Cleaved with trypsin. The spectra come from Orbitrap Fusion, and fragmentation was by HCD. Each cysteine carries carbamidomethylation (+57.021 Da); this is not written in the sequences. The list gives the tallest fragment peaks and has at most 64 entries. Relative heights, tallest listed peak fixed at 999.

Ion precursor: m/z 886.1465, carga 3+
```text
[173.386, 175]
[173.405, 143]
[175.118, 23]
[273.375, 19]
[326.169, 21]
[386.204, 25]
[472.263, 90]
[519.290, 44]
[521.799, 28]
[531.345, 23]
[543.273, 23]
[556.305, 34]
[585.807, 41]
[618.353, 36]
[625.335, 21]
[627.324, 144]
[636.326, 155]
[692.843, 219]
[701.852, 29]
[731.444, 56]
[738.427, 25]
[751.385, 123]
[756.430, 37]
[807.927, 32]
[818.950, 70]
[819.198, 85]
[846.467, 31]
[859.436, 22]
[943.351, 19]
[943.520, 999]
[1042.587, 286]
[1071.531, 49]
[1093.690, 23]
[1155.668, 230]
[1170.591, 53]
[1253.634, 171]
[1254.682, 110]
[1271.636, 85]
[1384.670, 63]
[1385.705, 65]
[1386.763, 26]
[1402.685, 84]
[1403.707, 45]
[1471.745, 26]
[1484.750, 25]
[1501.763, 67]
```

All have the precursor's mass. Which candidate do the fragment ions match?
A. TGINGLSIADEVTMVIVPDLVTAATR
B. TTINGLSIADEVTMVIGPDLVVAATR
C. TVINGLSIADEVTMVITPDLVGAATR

A, that is, TGINGLSIADEVTMVIVPDLVTAATR. Counting the matched b and y ions gives 18 for A, 1 for B and 1 for C.

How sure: almost certain, 99%
Peak labels: y1+ at 175.118, y5+ at 519.290, y6+ at 618.353, y7+ at 731.444, y8+ at 846.467, y9+ at 943.520, y9++ at 472.263, y10+ at 1042.587, y10++ at 521.799, y11+ at 1155.668, b4+ at 386.204, b6+ at 556.305, b8+ at 756.430, b11+ at 1071.531, b12+ at 1170.591, b13+ at 1271.636, b14+ at 1402.685, b15+ at 1501.763, b7-H2O+ at 625.335, b8-H2O+ at 738.427, b13-H2O+ at 1253.634, b14-H2O+ at 1384.670, b15-NH3+ at 1484.750, int. PDL at 326.169